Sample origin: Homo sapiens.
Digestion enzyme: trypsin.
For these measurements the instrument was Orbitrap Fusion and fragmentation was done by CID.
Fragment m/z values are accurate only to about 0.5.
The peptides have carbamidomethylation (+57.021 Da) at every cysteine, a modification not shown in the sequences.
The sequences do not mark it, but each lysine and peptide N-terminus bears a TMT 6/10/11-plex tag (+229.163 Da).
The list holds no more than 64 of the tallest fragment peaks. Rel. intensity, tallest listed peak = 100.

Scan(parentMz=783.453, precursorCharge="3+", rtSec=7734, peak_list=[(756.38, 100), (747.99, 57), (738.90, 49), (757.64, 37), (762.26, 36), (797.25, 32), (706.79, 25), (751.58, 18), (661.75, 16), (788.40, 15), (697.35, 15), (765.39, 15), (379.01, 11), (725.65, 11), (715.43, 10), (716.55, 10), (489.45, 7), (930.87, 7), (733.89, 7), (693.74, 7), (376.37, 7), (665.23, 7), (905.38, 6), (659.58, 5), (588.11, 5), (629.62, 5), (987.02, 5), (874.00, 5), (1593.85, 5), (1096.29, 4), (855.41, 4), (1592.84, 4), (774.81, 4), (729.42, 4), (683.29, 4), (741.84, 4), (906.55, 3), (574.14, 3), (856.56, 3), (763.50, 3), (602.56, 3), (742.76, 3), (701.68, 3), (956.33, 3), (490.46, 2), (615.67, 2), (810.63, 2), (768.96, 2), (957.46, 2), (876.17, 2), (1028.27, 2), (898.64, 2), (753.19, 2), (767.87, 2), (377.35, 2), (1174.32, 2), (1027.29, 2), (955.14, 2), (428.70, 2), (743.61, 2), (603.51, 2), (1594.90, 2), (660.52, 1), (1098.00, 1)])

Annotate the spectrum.
y1 = 376.37, y2 = 489.45, y3 = 602.56, y4 = 659.58, y5 = 756.38, y5²⁺ = 379.01, b10²⁺ = 661.75, b11²⁺ = 697.35, b13 = 1592.84, b13²⁺ = 797.25, b15²⁺ = 874.00, b16²⁺ = 930.87, b17²⁺ = 987.02, b13-H2O²⁺ or b13-NH3²⁺ = 788.40, y1 M+1 = 377.35, y2 M+1 = 490.46, y4 M+1 = 660.52, b13 M+1 = 1593.85

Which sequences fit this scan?
  ARPGEITGYM[+15.9949]ATVPGLLK - confident

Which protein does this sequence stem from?
Myeloid-associated differentiation marker (MYADM, Q96S97), residues 160 to 177.

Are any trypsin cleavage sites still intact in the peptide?
No, none.

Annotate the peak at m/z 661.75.
It is b10²⁺ at m/z 661.75: the first 10 residues (ARPGEITGYM), charge 2+.